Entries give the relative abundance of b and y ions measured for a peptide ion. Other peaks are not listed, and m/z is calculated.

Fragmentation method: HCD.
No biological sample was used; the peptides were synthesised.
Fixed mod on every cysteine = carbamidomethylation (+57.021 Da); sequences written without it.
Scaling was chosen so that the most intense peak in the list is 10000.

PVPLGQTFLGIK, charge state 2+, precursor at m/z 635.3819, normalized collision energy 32
147.113(700) y1
197.128(3000) b2
260.197(200) y2
294.181(200) b3
317.218(700) y3
430.302(400) y4
488.795(100) y9^2
537.321(10000) y10^2
577.371(500) y5
586.856(300) y11^2
678.419(900) y6
806.477(400) y7
863.499(6099) y8
976.583(2300) y9
1073.635(6802) y10

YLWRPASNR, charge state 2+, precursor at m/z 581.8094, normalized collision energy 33
175.119(4666) y1
277.155(2000) b2
443.736(1333) y7^2
500.278(667) y8^2
544.284(10000) y5
619.335(2000) b4
988.500(2000) b8

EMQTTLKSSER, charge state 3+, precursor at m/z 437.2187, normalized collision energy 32
175.119(2000) y1
239.616(100) y4^2
261.090(100) b2
303.664(1801) y5^2
304.162(700) y2
360.206(1500) y6^2
391.194(1801) y3
410.730(2100) y7^2
461.254(4600) y8^2
478.226(10000) y4
525.283(1400) y9^2
590.803(500) y10^2
606.321(6401) y5
719.405(2200) y6
820.452(1300) y7
921.500(500) y8

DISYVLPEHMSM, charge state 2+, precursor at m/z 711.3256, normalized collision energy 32
229.118(4600) b2
316.150(2700) b3
479.214(1200) b4
505.190(3601) y4
731.285(10000) y6
844.369(5601) y7
943.438(2000) y8
1193.533(1400) y10